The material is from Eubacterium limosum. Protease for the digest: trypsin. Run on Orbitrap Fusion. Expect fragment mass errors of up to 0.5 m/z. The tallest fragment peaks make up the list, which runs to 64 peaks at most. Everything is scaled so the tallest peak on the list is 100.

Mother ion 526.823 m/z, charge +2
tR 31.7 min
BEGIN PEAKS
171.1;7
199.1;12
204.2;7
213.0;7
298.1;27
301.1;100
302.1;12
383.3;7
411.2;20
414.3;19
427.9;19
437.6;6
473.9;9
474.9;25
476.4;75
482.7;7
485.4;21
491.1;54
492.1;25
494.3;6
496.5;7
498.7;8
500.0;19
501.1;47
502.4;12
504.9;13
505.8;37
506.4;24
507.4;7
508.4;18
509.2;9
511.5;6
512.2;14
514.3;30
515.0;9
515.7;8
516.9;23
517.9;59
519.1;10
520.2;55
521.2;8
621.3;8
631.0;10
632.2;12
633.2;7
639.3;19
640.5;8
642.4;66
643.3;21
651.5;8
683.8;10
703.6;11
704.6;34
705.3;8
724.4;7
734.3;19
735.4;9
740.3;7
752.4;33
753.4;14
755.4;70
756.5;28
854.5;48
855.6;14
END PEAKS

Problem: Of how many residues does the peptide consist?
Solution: Residue count: 10.

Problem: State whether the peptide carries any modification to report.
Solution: No modifications to list.

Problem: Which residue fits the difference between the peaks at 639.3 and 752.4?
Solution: gap=113.1; residue=leucine or isoleucine (L/I); residue mass=113.1

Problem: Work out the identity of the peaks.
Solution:
204.2 → y2 +GK
301.1 → y3 +P
414.3 → y4 +L
642.4 → y6 +DL
755.4 → y7 +L
854.5 → y8 +V
427.9 → y8++
476.4 → y9++ +P
199.1 → b2 +TP
298.1 → b3 +V
411.2 → b4 +L
639.3 → b6 +DL
752.4 → b7 +L
621.3 → b6-H2O
734.3 → b7-H2O
171.1 → a2
383.3 → a4
724.4 → a7
517.9 → precursor-H2O++
643.3 → y6 isotope
735.4 → b7-H2O isotope
753.4 → b7 isotope
756.5 → y7 isotope
855.6 → y8 isotope

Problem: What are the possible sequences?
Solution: TPVLDLLPGK 99%